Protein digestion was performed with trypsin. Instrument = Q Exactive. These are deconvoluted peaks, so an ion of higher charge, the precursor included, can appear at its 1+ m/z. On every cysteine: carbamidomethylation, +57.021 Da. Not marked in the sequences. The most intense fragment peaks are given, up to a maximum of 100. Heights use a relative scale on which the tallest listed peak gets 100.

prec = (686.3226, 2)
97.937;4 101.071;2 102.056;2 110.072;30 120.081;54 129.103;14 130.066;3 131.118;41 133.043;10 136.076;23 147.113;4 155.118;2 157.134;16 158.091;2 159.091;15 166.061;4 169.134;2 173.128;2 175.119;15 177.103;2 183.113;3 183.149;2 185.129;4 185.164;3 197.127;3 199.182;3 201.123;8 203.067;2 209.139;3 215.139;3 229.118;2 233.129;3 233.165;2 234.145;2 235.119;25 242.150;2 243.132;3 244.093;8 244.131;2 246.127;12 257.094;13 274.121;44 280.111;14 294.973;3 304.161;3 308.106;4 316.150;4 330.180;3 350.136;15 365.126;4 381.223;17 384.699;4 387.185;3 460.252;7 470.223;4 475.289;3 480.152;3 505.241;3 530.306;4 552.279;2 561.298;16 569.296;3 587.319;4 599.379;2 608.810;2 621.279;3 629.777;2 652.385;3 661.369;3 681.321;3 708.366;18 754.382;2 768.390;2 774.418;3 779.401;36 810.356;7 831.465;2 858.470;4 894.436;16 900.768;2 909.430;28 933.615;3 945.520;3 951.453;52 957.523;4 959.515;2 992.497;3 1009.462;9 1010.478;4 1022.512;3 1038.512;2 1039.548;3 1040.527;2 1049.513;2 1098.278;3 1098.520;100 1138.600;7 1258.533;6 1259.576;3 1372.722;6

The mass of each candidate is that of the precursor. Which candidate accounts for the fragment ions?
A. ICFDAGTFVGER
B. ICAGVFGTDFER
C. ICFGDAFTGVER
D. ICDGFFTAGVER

Option C. Matching the b and y ions to the spectrum gives 9 for A, 6 for B, 12 for C and 8 for D.

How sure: high, 99%
Assignments: y10 at 1098.520, imm(F) at 120.081, y9 at 951.453, b2 at 274.121, y7 at 779.401, y6 at 708.366, y8 at 894.436, y5 at 561.298, y1 at 175.119, internal CF-CO at 280.111, a2 at 246.127, imm(C(cam)) at 133.043, internal GDA at 244.093, internal VE-CO at 201.123, y4 at 460.252, y11 at 1258.533, internal CF at 308.106, internal CFG at 365.126, internal TGVE at 387.185, y2 at 304.161, internal CFGD at 480.152, internal VE at 229.118, y11++ at 629.777, imm(E) at 102.056, y1-NH3 at 158.091